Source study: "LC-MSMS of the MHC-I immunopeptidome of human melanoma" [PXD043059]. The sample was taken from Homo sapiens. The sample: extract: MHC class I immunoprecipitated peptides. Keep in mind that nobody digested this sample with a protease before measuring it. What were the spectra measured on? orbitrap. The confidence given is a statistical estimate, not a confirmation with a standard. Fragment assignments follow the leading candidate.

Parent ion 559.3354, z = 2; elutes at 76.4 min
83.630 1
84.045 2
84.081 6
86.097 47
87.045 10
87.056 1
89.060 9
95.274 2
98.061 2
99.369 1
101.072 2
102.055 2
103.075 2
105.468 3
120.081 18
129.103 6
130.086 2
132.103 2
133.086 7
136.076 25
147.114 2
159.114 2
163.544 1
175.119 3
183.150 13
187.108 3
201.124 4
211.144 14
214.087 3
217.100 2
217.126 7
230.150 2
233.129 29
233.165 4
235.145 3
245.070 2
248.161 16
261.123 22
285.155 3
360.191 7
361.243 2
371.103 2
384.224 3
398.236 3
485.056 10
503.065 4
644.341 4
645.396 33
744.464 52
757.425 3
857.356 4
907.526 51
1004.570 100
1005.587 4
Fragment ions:
  147.11 y1
  248.16 y2
  361.24 y3
  645.40 y6
  744.46 y7
  907.53 y8
  1004.57 y9
  211.14 b2
  644.34 b6
  757.43 b7
  129.10 y1-H2O
  130.09 y1-NH3
  230.15 y2-H2O
  183.15 a2
  233.13 internal PY-CO
  261.12 internal PY
  285.16 internal GNL
  360.19 internal PYV
  384.22 internal VGNL
  84.08 imm K-NH3
  86.10 imm L/I
  87.06 imm N
  136.08 imm Y
Best hit: LPYVGNLITK
Match probability: 99%
Modified residues: none
Chemical formula: C53H88N12O14
Monoisotopic mass: 1116.6543 Da
Share of listed intensity explained: 78%
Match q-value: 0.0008
Source protein: E3 ubiquitin-protein ligase UBR4 (UBR4, Q5T4S7)
Position in protein: 4206-4215
Species: Homo sapiens